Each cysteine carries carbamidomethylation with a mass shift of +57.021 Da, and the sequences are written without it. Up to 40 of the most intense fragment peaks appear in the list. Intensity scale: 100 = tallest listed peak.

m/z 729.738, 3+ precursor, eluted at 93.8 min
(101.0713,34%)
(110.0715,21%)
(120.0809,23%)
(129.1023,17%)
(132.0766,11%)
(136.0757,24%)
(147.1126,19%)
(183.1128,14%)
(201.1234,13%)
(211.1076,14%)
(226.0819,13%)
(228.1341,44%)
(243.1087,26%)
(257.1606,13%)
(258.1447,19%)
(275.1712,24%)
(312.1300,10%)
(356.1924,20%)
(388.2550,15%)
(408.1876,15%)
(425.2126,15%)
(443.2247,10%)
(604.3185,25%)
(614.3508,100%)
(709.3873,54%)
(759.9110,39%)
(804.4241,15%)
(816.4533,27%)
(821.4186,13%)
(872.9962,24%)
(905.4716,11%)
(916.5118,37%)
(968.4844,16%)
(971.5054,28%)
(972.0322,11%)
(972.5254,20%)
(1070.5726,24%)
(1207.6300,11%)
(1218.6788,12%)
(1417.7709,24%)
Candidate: INQSLLTPLHVEIDPEIQK
Posterior probability: 0.99
Could also be: none found
Share of listed intensity explained: 82% | Protein match: Keratin, type II cytoskeletal 4 (KRT4, P19013) | Location: 114-132 | Organism: Homo sapiens | Neutral mass: 2186.192 Da
Annotation: y1 +K at 147.1126, y2 +Q at 275.1712, y3 +I at 388.2550, y5 +PE at 614.3508, y8 +EID at 971.5054, y9 +V at 1070.5726, y10 +H at 1207.6300, y10²⁺ at 604.3185, y12 +PL at 1417.7709, y12²⁺ at 709.3873, y13²⁺ +T at 759.9110, y14²⁺ +L at 816.4533, y15²⁺ +L at 872.9962, y16²⁺ +S at 916.5118, b2 +IN at 228.1341, b3 +Q at 356.1924, b4 +S at 443.2247, y1-H2O at 129.1023, y2-H2O at 257.1606, y2-NH3 at 258.1447, y17-NH3²⁺ at 972.0322, b2-NH3 at 211.1076, b4-H2O at 425.2126, internal SL-H2O at 183.1128, internal SL at 201.1234, internal NQ at 243.1087, immonium Q at 101.0713, immonium H at 110.0715, y17-NH3²⁺ isotope at 972.5254

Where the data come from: Taxonomy: Homo sapiens. Conditions of this sample: material: saliva; clinical group: healthy; fraction: 8. Fragmentation was done with HCD.